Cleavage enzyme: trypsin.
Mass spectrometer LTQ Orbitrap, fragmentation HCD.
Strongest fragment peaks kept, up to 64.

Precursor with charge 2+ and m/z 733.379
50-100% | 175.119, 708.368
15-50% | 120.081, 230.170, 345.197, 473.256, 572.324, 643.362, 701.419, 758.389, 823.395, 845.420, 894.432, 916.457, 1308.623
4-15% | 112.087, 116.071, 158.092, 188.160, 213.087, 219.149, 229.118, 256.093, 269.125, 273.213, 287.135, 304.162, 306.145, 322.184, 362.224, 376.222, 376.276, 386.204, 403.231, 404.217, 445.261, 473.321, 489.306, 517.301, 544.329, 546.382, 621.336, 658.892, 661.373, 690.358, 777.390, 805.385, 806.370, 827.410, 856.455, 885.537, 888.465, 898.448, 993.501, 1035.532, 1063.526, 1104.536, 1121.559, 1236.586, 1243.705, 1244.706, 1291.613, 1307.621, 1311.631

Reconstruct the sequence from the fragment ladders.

The precursor appears at m/z 733.379 with charge 2+; its neutral mass is 1464.743 Da.

Here is the y series, read from the C-terminus and starting from water plus a proton (19.018):
y1 175.119: +156.101 = R
y2 304.162: +129.043 = E
y3 403.231: +99.069 = V
y5 621.336: +218.105 = a gap that fits A + F (order open)
y6 708.368: +87.032 = S
y7 823.395: +115.027 = maybe D
y8 894.432: +71.037 = A
y9 993.501: +99.069 = V
y10 1121.559: +128.058 = Q
From the last y ion to the intact peptide (MH+): 344.19 = D with the terminal +229.16

For the b series, read from the N-terminus and start from a proton (1.007):
b1 345.197: +344.190 = D with the terminal +229.16
b2 473.256: +128.059 = Q
b3 572.324: +99.068 = V
b4 643.362: +71.038 = A
b5 758.389: +115.027 = maybe D
b6 845.420: +87.031 = S
b7 916.457: +71.037 = A
b8 1063.526: +147.069 = F
Remainder from the last b ion to MH+ minus water: 384.21 = residues not identified by this step

Partial sequence: [TMT6plex]-DQVA<115.027>SAFVER.

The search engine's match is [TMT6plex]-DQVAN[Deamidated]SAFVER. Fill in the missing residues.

115.027: N[Deamidated], 115.027 by calculation
Its calculated mass is 1464.741 Da, and the precursor gives 1464.743.

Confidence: confident, 99%
Fragment ions: [(112.087, "R-NH3 immonium"), (120.081, "F immonium"), (158.092, "y1-NH3"), (175.119, "y1"), (229.118, "internal-VE"), (230.170, "cleaved tag"), (287.135, "y2-NH3"), (304.162, "y2"), (306.145, "internal-SAF"), (345.197, "b1"), (386.204, "y3-NH3"), (403.231, "y3"), (445.261, "a2"), (473.256, "b2"), (544.329, "a3"), (572.324, "b3"), (621.336, "y5"), (643.362, "b4"), (690.358, "y6-H2O"), (708.368, "y6"), (758.389, "b5"), (805.385, "y7-H2O"), (806.370, "y7-NH3"), (823.395, "y7"), (827.410, "b6-H2O"), (845.420, "b6"), (888.465, "a7"), (894.432, "y8"), (898.448, "b7-H2O"), (916.457, "b7"), (993.501, "y9"), (1035.532, "a8"), (1063.526, "b8"), (1104.536, "y10-NH3"), (1121.559, "y10")]